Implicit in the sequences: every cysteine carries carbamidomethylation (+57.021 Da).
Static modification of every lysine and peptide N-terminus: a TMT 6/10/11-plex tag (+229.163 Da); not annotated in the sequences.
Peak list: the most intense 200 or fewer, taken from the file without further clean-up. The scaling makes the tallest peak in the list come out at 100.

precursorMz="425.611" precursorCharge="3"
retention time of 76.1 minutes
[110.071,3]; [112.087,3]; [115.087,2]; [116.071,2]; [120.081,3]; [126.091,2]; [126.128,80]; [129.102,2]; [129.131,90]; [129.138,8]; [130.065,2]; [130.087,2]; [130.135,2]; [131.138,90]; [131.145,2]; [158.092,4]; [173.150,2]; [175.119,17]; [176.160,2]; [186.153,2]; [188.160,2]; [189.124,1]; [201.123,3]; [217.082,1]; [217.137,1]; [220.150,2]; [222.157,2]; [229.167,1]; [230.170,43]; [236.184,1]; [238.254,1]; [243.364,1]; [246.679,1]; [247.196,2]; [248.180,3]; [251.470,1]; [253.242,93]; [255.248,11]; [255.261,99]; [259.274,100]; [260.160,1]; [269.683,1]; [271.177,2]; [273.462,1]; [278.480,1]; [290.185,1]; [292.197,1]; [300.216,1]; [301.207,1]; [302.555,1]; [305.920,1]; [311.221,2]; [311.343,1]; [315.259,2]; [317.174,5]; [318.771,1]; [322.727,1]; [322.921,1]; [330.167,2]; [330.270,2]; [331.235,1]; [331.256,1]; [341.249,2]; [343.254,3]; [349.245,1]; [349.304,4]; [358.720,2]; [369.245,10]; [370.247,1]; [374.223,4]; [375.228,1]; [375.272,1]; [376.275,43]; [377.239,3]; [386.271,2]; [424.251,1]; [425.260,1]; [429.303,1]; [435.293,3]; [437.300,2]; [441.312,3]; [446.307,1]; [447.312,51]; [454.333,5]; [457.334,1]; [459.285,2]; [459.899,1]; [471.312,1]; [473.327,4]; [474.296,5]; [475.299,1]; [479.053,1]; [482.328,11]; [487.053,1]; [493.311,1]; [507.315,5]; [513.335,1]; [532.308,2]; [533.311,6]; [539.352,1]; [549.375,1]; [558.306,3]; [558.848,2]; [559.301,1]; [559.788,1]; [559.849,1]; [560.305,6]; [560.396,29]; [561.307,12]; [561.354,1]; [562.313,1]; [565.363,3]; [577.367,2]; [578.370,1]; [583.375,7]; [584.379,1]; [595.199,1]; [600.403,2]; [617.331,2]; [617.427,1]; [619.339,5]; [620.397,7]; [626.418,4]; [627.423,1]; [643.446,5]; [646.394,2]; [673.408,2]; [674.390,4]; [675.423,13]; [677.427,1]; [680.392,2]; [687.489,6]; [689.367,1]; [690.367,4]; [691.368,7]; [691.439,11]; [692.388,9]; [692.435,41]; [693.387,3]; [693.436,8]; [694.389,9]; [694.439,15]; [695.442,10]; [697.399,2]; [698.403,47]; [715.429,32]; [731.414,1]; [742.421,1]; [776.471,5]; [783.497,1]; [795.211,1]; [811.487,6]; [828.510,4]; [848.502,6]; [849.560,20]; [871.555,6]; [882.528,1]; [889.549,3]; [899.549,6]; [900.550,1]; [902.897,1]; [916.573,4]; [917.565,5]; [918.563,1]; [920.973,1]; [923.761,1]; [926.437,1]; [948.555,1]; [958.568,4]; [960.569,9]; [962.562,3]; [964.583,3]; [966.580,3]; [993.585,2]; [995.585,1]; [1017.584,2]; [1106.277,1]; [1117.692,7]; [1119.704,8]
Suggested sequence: RITDLAK (confidence 0.99)
Modified residues: only the fixed ones
Monoisotopic mass: 1273.8124 Da
Backbone bonds with an ion: 6 of 6
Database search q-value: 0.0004
Stretches of unproven order: none
Fragment annotation: 376.275 (y1), 447.312 (y2), 560.396 (y3), 675.423 (y4), 776.471 (y5), 889.549 (y6), 386.271 (b1), 600.403 (b3), 715.429 (b4), 828.510 (b5), 899.549 (b6), 429.303 (y2-18), 482.328 (b2-17), 583.375 (b3-17), 698.403 (b4-17), 811.487 (b5-17), 882.528 (b6-17), 871.555 (a6), 330.167 (ITD internal), 112.087 (imm. R-17), 230.170 (whole tag), 126.128 (tag reporter), 129.131 (tag reporter), 129.138 (tag reporter), 130.135 (tag reporter), 131.138 (tag reporter), 131.145 (tag reporter), 584.379 (b3-17 isotope), 900.550 (b6 isotope)

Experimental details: Sample organism: Mytilus galloprovincialis. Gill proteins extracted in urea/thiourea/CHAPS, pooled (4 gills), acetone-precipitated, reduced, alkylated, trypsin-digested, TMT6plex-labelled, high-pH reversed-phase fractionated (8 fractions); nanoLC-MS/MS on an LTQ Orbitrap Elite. Sample details: run type: fraction series; material: gills; mixed conditions: control, solvent control (acetone) and TDCPP 10 µg/L at 7 and 28 days; extract: high pH reversed-phase peptide fraction; fraction: fraction 7. The protease here was trypsin. Measured on LTQ Orbitrap Elite.